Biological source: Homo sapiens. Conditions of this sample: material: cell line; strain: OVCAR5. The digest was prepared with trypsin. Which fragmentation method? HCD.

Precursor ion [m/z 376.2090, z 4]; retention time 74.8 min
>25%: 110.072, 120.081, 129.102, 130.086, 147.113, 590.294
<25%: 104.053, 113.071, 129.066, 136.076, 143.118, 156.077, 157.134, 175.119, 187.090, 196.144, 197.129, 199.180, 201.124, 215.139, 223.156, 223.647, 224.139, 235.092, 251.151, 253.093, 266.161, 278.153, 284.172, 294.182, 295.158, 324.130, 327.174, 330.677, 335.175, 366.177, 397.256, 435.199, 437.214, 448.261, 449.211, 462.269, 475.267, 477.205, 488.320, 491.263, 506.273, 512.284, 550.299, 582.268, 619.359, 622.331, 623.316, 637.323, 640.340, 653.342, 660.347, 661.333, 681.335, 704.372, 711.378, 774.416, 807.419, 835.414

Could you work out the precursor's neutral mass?
(m/z − 1.00728) × 4 = 1500.807 Da.

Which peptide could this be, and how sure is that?
QLLHDALAQDLHK
Assignment confidence: 99%

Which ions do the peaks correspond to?
110.07 is imm H, 147.11 is y1, 129.10 is y1-H2O, 590.29 is b5-NH3, 130.09 is y1-NH3, 661.33 is b6-NH3, 284.17 is y2, 512.28 is y4, 366.18 is internal LHD, 437.21 is internal LHDA, 266.16 is y2-H2O, 623.32 is y5-NH3, 330.68 is b6-H2O^2, 295.16 is b5-H2O^2, 711.38 is y6, 397.26 is y3, 660.35 is b6-H2O, 324.13 is internal HDA, 774.42 is b7-NH3, 640.34 is y5, 224.14 is b2-H2O, 475.27 is b4-NH3, 622.33 is y5-H2O